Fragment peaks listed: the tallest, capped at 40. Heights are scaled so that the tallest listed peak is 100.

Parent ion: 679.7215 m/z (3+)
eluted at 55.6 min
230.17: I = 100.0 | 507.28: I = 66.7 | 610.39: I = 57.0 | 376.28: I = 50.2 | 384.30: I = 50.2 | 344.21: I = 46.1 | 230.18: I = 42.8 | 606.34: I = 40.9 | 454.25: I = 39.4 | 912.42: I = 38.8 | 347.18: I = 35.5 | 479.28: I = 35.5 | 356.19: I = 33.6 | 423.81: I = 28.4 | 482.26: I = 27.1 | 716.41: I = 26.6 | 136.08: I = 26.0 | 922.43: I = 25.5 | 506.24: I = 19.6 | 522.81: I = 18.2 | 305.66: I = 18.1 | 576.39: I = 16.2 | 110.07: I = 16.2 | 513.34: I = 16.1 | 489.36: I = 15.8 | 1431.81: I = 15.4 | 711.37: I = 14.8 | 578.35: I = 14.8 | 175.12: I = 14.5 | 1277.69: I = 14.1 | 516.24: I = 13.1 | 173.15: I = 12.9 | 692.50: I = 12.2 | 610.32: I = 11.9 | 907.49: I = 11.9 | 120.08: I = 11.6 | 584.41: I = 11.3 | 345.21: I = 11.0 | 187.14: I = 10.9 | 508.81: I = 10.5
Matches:
  (tmt)-NYVPEDEDLK(tmt)K(tmt) - near certain, 98%
Chemical formula: C83[13C]12H152N17[15N]3O28 | Calculated monoisotopic mass: 2036.1399 Da | Intensity explained: 42% | Bond coverage: 5 of 10 | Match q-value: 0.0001 | From protein: Coiled-coil domain-containing protein 12 (CCDC12, Q8WUD4) | Protein's organism: Homo sapiens | Order not shown by the fragments: P4-D8, L9-K10
Marked peaks:
136.08,imm(Y)
230.17,intact tag
344.21,b1
376.28,y1
423.81,y3²⁺
479.28,a2
507.28,b2
578.35,a3
606.34,b3
716.41,y8²⁺
1431.81,y8

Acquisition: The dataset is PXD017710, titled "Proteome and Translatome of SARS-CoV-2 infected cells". The sample was prepared from Homo sapiens. Conditions of this sample: run type: fraction series; material: cells; fraction: 3. Digestion of the proteins employed trypsin. MS/MS on Q Exactive HF, fragmentation by HCD.